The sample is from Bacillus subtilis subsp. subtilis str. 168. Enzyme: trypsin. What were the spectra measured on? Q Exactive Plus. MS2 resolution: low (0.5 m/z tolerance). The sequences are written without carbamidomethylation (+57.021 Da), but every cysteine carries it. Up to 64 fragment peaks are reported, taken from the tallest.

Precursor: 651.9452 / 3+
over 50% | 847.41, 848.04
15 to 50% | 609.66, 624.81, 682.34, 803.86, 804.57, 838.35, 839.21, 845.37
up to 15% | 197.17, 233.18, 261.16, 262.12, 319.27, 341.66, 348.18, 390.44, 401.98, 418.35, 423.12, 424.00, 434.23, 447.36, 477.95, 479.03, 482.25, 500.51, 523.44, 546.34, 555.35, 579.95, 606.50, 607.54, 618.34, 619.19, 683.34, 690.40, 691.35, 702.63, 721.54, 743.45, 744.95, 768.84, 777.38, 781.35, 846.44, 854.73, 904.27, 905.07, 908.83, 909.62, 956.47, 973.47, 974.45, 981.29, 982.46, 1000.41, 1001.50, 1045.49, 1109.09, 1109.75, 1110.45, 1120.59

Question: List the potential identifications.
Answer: M[+15.9949]LSADKGDFQYTM[+15.9949]DGDK, probability 0.99

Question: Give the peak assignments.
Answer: y3 = 319.27; y4 = 434.23; y6 = 682.34; y7 = 845.37; y8 = 973.47; y9 = 1120.59; y10^2+ = 618.34; y14^2+ = 803.86; b2 = 261.16; b3 = 348.18; b10^2+ = 555.35; b10-H2O^2+ = 546.34; a2 = 233.18; y10-H2O^2+ or y10-NH3^2+ = 609.66; y16^2+ or b16^2+ = 904.27; y6 isotope = 683.34; y7 isotope = 846.44; y8 isotope = 974.45

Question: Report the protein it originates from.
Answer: Methyl-accepting chemotaxis protein McpA (mcpA, P39214), residues 232 to 248.

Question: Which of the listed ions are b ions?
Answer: b2, b3 and b10.

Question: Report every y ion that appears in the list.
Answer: y3, y4, y6, y7, y8, y9, y10 and y14.